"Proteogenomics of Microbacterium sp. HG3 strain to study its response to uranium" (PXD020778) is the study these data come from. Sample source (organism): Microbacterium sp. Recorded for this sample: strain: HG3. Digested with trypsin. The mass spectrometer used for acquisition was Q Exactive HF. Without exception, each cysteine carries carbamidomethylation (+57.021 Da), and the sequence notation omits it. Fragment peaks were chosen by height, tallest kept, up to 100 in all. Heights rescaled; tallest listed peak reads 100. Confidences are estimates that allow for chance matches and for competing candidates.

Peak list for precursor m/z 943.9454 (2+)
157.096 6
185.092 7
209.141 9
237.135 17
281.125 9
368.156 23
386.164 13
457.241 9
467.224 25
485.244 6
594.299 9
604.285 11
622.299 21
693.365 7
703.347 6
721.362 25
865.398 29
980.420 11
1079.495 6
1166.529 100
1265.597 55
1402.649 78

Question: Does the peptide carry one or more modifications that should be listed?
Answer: No modifications to list.

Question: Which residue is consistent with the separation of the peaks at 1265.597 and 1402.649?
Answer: A difference of 137.052 is observed; it matches histidine (H), residue mass 137.059.

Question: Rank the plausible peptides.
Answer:
* SPNSVHVSVDNFMNSPR, 0.99

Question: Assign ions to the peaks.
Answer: 157.096 -> a2+, 185.092 -> b2+, 209.141 -> internal-VH-CO, 237.135 -> internal-VH, 281.125 -> b3-H2O+, 368.156 -> b4-H2O+, 386.164 -> b4+, 457.241 -> a5+, 467.224 -> b5-H2O+, 485.244 -> b5+, 594.299 -> a6+, 604.285 -> y5+, 622.299 -> b6+, 693.365 -> a7+, 703.347 -> b7-H2O+, 721.362 -> b7+, 865.398 -> y7+, 980.420 -> y8+, 1079.495 -> y9+, 1166.529 -> y10+, 1265.597 -> y11+, 1402.649 -> y12+

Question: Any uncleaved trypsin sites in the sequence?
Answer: No, none.

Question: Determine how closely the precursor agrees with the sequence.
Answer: theoretical_mz=943.9443; error=+1.1 ppm.